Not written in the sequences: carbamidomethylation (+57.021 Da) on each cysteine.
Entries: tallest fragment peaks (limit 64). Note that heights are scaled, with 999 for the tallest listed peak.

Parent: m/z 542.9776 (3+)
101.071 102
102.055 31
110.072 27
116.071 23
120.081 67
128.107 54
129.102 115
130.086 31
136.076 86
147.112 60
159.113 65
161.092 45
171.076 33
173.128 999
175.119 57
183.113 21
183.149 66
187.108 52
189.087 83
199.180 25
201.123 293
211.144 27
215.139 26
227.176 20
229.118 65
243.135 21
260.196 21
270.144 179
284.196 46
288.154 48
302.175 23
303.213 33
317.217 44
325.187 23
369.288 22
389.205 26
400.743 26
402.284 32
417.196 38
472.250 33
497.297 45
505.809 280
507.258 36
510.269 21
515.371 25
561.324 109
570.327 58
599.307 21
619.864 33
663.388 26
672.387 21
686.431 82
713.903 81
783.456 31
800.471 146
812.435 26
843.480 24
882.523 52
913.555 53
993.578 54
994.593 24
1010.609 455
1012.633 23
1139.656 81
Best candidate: TVTSVEPLNGNLVRK, near certain
Modifications: none | Elemental formula: C70H123N21O23 | Intensity explained: 82% | Bonds covered: 12 of 14 | Taxon: Mus musculus | Residues the ladder does not order: T1-V2, G10-N11
Peak labels:
ion	m/z
a2	173.128
y9	1010.609
b2	201.123
y9++	505.809
internal-VTS-H2O	270.144
y7	800.471
y1-H2O	129.102
y10-H2O++	561.324
internal-TS	189.087
y6	686.431
y13++	713.903
y10	1139.656
internal-PL-CO	183.149
internal-SV-CO	159.113
internal-VE	229.118
y1	147.112
y10++	570.327
y9-NH3	993.578
y8	913.555
internal-SV	187.108
internal-VTS	288.154
internal-TS-CO	161.092
y9-NH3++	497.297
internal-TSVE	417.196
y11++	619.864
y2	303.213
internal-TS-H2O	171.076
y3	402.284
immonium E	102.055
y7-NH3	783.456
y1-NH3	130.086
internal-PL	211.144
y12++	663.388
y7++	400.743
b4	389.205
y4	515.371
b3	302.175
internal-PLN	325.187
b6-H2O	599.307
b2-H2O	183.113

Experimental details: The sample derives from Mus musculus. Conditions of this sample: genotype: wild type; material: bladder; extract: integral membrane fraction (carbonate-extracted); time: adult. The protein sample was treated with trypsin for digestion.